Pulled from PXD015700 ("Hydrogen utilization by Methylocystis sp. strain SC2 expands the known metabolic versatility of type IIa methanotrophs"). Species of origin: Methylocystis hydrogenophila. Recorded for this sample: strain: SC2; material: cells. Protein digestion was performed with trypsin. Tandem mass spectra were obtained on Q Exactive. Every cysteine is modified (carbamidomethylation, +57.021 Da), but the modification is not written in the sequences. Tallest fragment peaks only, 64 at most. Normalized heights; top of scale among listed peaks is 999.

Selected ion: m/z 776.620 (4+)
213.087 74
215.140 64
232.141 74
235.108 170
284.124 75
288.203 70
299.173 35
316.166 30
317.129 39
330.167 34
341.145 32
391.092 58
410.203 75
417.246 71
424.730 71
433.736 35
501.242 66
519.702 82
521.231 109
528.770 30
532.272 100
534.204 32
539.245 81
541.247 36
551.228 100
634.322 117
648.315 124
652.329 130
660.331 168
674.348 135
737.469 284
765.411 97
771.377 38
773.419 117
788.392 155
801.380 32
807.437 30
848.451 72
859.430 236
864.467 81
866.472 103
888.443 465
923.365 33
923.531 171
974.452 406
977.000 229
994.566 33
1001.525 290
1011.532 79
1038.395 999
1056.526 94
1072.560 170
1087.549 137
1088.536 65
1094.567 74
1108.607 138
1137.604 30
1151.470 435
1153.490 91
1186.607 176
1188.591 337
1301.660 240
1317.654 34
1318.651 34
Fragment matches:
- 1038.395: b8
- 1151.470: b9
- 974.452: y8
- 1188.591: y10
- 1301.660: y11
- 859.430: y7
- 977.000: y18(2+)
- 660.331: y5
- 788.392: y6
- 1087.549: y9
- 648.315: b5
- 532.272: y4
- 519.702: b8(2+)
- 539.245: internal-PDAGPT
- 284.124: internal-PDA
- 213.087: internal-PD
- 417.246: y3
- 288.203: y2
- 501.242: b4
- 215.140: internal-TI
- 391.092: internal-CDD
- 330.167: internal-TLD
- 923.365: b7
- 341.145: internal-PDAG
Best candidate: SREQFCDDIPDAGPTIITLDAQQDELR
How sure: firm
Runners-up: none found
Modified residues: only the fixed ones | Formula: C130H207N37O49S | Theoretical neutral mass: 3102.4564 Da | Cleavages seen: 15 of 26 | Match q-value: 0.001 | Order taken from the database: S1-Q4, C6-D7, P10-I16, L26-R27
Probable second peptide in the scan: SFMNAIDVDEVVGR (2+, m/z 776.38): y2 232.141, b2 235.108, b5 551.228, y6 674.348, y7 773.419, y8 888.443, y9 1001.525, y10 1072.560, y11 1186.607, y12 1317.654